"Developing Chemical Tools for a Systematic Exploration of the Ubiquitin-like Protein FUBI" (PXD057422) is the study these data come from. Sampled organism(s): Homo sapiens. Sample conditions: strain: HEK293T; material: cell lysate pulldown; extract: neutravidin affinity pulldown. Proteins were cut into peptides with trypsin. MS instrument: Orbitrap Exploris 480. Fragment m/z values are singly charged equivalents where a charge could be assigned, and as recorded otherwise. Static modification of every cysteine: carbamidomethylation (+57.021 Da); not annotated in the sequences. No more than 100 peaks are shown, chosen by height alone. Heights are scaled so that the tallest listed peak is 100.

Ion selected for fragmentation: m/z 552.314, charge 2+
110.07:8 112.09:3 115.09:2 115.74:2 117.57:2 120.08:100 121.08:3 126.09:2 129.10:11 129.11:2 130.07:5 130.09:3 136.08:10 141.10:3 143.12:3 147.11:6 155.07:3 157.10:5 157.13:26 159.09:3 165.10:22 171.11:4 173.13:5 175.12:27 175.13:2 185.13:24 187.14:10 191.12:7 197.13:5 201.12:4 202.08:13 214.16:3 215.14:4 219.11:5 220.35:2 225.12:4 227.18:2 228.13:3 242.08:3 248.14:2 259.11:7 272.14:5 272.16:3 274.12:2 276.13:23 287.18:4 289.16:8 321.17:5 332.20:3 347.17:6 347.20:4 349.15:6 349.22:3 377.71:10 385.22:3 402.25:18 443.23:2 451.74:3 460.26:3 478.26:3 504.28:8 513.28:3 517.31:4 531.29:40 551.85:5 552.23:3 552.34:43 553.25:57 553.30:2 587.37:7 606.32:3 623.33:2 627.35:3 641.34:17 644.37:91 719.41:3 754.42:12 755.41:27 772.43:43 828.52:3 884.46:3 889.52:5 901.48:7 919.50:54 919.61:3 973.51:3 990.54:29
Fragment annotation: 175.12 -> y1 +R; 289.16 -> y2 +N; 402.25 -> y3 +L; 531.29 -> y4 +E; 644.37 -> y5 +L; 772.43 -> y6 +Q; 919.50 -> y7 +F; 990.54 -> y8 +A; 185.13 -> b2 +LA; 332.20 -> b3 +F; 460.26 -> b4 +Q; 272.14 -> y2-NH3; 385.22 -> y3-NH3; 513.28 -> y4-H2O; 627.35 -> y5-NH3; 754.42 -> y6-H2O; 755.41 -> y6-NH3; 377.71 -> y6-H2O++; 901.48 -> y7-H2O; 451.74 -> y7-NH3++; 973.51 -> y8-NH3; 443.23 -> b4-NH3; 157.13 -> a2; 191.12 -> int. AF-CO; 219.11 -> int. AF; 228.13 -> int. LN; 248.14 -> int. FQ-CO; 276.13 -> int. FQ; 347.17 -> int. AFQ; 112.09 -> R-NH3 immonium; 120.08 -> F immonium; 129.11 -> R immonium; 121.08 -> F immonium iso1
Candidates:
- LAFQLELNR | 99%
Molecular formula: C50H82N14O14
Theoretical neutral mass: 1102.6135 Da
Share of listed intensity explained: 63%
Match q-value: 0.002
Precursor neutral mass: 1102.613 Da